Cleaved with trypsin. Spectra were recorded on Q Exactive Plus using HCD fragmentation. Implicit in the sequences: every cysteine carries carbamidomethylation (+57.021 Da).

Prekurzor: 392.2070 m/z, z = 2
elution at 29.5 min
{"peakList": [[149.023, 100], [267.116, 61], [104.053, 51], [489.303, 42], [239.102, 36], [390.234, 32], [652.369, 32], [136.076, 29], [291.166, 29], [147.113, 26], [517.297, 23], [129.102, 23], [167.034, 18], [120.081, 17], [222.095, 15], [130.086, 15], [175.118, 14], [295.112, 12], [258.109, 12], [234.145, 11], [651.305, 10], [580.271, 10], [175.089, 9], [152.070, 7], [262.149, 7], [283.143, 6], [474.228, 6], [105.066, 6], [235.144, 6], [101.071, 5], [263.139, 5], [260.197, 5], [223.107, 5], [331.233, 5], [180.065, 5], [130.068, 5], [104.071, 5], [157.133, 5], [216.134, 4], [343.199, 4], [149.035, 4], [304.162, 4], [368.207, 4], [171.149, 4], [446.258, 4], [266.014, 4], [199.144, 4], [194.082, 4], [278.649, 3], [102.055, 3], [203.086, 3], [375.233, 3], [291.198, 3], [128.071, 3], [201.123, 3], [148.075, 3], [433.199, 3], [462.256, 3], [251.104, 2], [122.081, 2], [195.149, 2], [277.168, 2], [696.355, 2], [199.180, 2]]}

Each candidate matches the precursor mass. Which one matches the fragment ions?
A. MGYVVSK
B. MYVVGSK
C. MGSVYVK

Answer: B

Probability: 99%
Labelled peaks:
* 267.116 = a2
* 104.053 = imm. M
* 489.303 = y5
* 390.234 = y4
* 652.369 = y6
* 136.076 = imm. Y
* 291.166 = y3
* 147.113 = y1
* 129.102 = y1-H2O
* 130.086 = y1-NH3
* 295.112 = b2
* 234.145 = y2
* 235.144 = int YV-CO
* 263.139 = int YV
* 216.134 = y2-H2O
* 343.199 = int VVGS
* 171.149 = int VV-CO
* 199.144 = int VV